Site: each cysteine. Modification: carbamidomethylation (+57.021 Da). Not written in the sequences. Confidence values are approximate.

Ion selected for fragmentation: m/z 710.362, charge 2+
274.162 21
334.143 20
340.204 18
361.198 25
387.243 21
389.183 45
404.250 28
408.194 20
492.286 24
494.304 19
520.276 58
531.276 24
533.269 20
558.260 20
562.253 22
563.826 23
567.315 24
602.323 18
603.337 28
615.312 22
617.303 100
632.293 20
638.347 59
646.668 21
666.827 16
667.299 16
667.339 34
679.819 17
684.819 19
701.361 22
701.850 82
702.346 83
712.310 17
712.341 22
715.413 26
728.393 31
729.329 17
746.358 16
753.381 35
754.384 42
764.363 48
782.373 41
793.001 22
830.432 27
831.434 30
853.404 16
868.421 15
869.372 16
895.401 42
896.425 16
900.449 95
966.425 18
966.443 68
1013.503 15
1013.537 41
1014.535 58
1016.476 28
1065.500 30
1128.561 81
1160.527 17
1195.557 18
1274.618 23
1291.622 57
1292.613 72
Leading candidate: KYDLFDAYSGIK
Match probability: 99%
Other contenders: n/a
Modifications: none
Elemental formula: C67H98N14O20
Theoretical neutral mass: 1418.7082 Da
Intensity explained: 45%
Bonds covered: 9 of 11
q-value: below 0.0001
Observed mass: 1418.709 Da
Annotated peaks: {"y8": 900.449, "prec-NH3^2+ M+1": 702.346, "prec-NH3^2+": 701.850, "y10": 1128.561, "y6": 638.347, "b4": 520.276, "y11": 1291.622, "b6-H2O": 764.363, "b3-H2O": 389.183, "b6": 782.373, "y9": 1013.537, "y7": 753.381, "b5": 667.339, "y4": 404.250, "b8": 1016.476, "a4": 492.286, "y5": 567.315, "prec-H2O^2+": 701.361, "int. FDA": 334.143, "b10": 1160.527, "b7": 853.404}

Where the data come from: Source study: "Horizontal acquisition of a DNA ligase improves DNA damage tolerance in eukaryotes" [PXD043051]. The sample comes from Adineta vaga. Sample conditions: material: whole animal soluble protein extract. The proteins underwent trypsin digestion. Mass spectrometer: timsTOF Pro.